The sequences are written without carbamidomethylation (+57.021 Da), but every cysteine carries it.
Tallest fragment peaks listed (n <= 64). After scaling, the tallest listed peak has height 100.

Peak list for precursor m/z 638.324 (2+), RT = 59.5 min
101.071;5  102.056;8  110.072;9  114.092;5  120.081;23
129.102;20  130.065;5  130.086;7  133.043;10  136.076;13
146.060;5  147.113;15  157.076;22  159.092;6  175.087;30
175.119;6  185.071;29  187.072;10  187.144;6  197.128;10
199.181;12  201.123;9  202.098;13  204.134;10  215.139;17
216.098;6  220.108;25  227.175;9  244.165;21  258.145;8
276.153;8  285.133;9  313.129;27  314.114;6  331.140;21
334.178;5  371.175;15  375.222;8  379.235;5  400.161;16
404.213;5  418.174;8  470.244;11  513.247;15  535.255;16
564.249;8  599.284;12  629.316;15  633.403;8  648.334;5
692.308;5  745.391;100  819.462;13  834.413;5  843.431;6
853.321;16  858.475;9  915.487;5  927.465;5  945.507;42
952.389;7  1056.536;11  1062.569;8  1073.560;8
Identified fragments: 147.113 -> y1 +K, 276.153 -> y2 +E, 375.222 -> y3 +V, 535.255 -> y4 +C, 648.334 -> y5 +L, 745.391 -> y6 +P, 858.475 -> y7 +I, 945.507 -> y8 +S, 1073.560 -> y9 +Q, 331.140 -> b2 +W[Oxidation]Q, 418.174 -> b3 +S, 129.102 -> y1-H2O, 130.086 -> y1-NH3, 258.145 -> y2-H2O, 1056.536 -> y9-NH3, 313.129 -> b2-H2O, 314.114 -> b2-NH3, 400.161 -> b3-H2O, 513.247 -> b4-H2O, 175.087 -> a1, 629.316 -> precursor-H2O++, 201.123 -> int SI, 216.098 -> int QS, 371.175 -> int PLC, 470.244 -> int PLCV, 599.284 -> int PLCVE, 101.071 -> immonium Q, 102.056 -> immonium E, 133.043 -> immonium C(cam), 159.092 -> immonium W
Putative peptide: W[Oxidation]QSIPLCVEK, probability 0.90
PTMs: oxidation on W1 | Molecular formula: C57H90N14O17S | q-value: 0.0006 | Source protein: Complement factor H (CFH, P08603) | Observed mass: 1274.633 Da

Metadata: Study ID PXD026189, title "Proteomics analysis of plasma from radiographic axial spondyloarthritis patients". Origin (species): Homo sapiens. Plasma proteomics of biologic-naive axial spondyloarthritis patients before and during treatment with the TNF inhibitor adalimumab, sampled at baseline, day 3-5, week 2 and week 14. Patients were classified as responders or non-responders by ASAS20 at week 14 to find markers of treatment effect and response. Sample details: material: depleted plasma; treatment: adalimumab; clinical group: axial spondyloarthritis, non-responder. Protease: trypsin. Instrument of acquisition: Q Exactive HF.